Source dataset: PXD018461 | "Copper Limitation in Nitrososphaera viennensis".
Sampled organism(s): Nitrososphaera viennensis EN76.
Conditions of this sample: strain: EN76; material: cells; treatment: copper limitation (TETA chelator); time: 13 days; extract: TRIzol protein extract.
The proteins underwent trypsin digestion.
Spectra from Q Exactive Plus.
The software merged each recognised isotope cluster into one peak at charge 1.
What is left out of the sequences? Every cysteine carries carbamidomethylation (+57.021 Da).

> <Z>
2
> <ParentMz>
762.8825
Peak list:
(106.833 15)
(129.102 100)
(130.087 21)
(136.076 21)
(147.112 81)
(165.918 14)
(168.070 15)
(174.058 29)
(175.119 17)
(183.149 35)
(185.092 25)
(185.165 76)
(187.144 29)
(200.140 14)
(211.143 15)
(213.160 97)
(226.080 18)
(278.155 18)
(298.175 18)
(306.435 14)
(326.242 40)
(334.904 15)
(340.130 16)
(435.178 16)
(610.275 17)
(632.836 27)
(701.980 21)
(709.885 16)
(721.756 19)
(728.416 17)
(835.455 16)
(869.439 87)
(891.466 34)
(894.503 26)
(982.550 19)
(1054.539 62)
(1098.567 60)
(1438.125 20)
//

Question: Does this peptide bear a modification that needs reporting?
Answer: Yes. Reportable: acetylation on the N-terminus.

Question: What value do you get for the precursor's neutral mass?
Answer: Mass (neutral) 1523.750 Da, computed as (m/z − 1.00728) × 2.

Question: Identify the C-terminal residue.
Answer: K (lysine).

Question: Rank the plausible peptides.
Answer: (ac)-MSPIYYHLSLMK (very strong)

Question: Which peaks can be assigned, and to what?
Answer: 129.102 (y1-H2O); 147.112 (y1); 1054.539 (y8); 891.466 (y7); 174.058 (b1); 632.836 (y10²⁺); 130.087 (y1-NH3); 136.076 (Imm-Y); 298.175 (int. SPI); 278.155 (y2); 728.416 (y6); 340.130 (b3-H2O)

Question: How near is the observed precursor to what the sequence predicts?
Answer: Calc. m/z 762.8831, error -0.8 ppm.

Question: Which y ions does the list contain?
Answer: y1, y2, y6, y7, y8 and y10.

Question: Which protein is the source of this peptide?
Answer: 3-oxoacyl-(Acyl-carrier-protein) reductase (fabG1, A0A060HN26), residues 1 to 12.

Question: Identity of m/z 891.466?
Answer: The identity of the m/z 891.466 peak is y7: the last 7 residues (YHLSLMK), charge 1+.